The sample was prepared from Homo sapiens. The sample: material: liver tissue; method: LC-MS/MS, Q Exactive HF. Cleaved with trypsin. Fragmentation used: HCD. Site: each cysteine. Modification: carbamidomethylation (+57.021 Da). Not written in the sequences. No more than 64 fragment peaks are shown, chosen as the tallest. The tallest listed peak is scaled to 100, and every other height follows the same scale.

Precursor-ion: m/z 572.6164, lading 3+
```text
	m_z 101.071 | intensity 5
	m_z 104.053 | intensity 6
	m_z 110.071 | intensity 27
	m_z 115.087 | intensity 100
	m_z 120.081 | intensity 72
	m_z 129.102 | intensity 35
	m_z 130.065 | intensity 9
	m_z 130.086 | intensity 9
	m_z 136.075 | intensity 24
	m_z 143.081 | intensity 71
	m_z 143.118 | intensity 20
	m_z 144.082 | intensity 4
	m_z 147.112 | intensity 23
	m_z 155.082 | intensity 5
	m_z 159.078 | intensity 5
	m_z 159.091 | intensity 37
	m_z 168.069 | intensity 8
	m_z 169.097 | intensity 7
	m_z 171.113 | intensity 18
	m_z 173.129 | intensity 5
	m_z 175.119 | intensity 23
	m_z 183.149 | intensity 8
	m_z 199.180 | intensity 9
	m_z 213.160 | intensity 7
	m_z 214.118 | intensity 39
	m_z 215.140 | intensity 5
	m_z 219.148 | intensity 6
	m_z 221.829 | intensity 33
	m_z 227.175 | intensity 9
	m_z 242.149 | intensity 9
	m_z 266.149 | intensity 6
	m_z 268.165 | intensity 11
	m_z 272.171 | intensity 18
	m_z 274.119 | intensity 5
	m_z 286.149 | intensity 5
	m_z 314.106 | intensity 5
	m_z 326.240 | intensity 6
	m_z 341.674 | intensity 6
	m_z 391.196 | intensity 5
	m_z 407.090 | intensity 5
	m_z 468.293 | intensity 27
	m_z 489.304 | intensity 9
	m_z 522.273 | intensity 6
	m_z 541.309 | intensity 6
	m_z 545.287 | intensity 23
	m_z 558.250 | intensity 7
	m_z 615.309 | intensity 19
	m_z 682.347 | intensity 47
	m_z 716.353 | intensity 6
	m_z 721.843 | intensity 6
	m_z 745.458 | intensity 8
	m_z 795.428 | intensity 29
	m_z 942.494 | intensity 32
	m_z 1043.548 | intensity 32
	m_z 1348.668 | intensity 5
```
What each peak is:
110.071: immonium H
115.087: a1
120.081: immonium F
143.081: b1
159.078: int. AS
159.091: immonium W
175.119: y1
214.118: b2
272.171: y2
274.119: int. CL
341.674: y5++
522.273: y8++
545.287: y4
558.250: int. FLHC
615.309: y9++
682.347: y5
716.353: y11++
795.428: y6
942.494: y7
1043.548: y8
Rank 1: [+43.0058]-VAASDWTFLHCLPR
Certainty: confident, 99%
PTMs: carbamylation on the N-terminus | Bonds covered: 11 of 13 | Residues whose order the peaks leave open: S4-D5, C11-L12